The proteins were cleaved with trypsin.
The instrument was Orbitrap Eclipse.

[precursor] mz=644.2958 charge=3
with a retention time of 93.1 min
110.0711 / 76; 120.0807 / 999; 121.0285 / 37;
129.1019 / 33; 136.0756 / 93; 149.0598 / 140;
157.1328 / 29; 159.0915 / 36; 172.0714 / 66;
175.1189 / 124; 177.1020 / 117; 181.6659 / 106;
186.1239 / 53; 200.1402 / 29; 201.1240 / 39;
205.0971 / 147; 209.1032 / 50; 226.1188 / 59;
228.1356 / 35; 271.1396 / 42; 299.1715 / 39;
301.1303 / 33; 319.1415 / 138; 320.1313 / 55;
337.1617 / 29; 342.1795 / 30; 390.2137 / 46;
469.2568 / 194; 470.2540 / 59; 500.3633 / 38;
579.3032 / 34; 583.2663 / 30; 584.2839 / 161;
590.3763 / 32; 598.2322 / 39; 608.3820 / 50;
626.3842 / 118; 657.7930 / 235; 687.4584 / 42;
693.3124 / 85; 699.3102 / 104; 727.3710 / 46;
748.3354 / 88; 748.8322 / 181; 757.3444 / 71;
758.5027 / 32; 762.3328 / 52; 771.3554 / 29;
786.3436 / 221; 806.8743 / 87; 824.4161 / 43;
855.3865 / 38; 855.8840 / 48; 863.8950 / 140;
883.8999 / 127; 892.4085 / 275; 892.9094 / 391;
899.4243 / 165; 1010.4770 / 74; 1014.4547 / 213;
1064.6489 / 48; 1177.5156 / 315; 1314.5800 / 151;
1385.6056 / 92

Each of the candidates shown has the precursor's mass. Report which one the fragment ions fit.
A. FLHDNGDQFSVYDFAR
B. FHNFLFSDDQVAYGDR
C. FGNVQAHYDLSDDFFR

C

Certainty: confident
Peak annotations:
imm. F 120.0807
y15++ isotope 892.9094
y9 1177.5156
y15++ 892.4085
y10++ 657.7930
y6 786.3436
y8 1014.4547
y3 469.2568
y12-NH3++ 748.8322
y7 899.4243
y4 584.2839
y10 1314.5800
b2 205.0971
y14++ 863.8950
b3 319.1415
y15-NH3++ 883.8999
y1 175.1189
a2 177.1020
y5 699.3102
imm. Y 136.0756
y11 1385.6056
y12-H2O++ 748.3354
y13++ 806.8743
y11++ 693.3124
imm. H 110.0711
y12++ 757.3444
internal GN 172.0714
internal AH 209.1032
y14-NH3++ isotope 855.8840
internal GNV 271.1396
internal VQA 299.1715
internal LS 201.1240
y14-NH3++ 855.3865
internal VQ 228.1356
b3-H2O 301.1303
internal NVQ 342.1795
internal QAH 337.1617
internal VQ-CO 200.1402